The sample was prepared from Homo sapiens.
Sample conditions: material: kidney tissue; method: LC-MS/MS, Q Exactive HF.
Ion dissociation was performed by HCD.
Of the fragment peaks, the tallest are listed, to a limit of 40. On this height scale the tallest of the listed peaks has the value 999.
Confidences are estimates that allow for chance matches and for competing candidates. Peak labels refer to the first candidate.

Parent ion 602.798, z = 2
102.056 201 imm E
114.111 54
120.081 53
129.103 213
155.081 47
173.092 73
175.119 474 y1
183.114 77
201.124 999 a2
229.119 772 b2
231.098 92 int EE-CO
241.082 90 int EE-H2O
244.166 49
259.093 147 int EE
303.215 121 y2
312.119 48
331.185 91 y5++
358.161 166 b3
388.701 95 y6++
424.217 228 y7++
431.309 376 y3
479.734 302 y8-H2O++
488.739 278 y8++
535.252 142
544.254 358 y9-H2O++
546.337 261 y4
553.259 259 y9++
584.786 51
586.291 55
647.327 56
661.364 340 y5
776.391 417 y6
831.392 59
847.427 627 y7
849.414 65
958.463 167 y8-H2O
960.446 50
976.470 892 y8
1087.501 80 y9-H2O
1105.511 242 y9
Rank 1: VEEADDDKKR (confidence 0.90)
Mods: none; Theoretical neutral mass: 1203.5731 Da; Share of listed intensity explained: 88%; Cleavages seen: 9 of 9